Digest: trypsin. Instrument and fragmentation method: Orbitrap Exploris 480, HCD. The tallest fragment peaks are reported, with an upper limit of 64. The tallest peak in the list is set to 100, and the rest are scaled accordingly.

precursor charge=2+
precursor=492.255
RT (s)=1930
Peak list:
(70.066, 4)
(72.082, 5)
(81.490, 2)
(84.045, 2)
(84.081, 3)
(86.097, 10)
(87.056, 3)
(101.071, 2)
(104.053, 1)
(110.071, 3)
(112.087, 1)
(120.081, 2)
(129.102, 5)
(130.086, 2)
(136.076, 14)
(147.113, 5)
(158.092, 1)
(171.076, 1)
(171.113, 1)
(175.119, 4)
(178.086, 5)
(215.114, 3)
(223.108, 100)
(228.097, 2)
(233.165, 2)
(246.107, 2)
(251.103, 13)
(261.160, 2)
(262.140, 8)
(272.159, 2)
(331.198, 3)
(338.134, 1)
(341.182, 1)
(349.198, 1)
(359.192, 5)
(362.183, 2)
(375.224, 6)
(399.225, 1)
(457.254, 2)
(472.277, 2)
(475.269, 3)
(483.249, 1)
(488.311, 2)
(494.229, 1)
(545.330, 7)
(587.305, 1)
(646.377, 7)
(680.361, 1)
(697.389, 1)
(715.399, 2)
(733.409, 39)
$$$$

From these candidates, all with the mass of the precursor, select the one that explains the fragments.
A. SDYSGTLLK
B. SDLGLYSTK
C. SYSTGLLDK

The answer is SYSTGLLDK, option C.

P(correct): 99%
Peak assignments:
imm(K-NH3)	84.08
imm(L/I)	86.10
y1-H2O	129.10
y1-NH3	130.09
imm(Y)	136.08
y1	147.11
internal-GL	171.11
a2	223.11
internal-STG-H2O	228.10
internal-STG	246.11
b2	251.10
y2	262.14
internal-TGL	272.16
b3	338.13
internal-STGL	359.19
y3	375.22
internal-GLLD	399.23
parent-H2O++	483.25
y4	488.31
y5	545.33
y6	646.38
y7-H2O	715.40
y7	733.41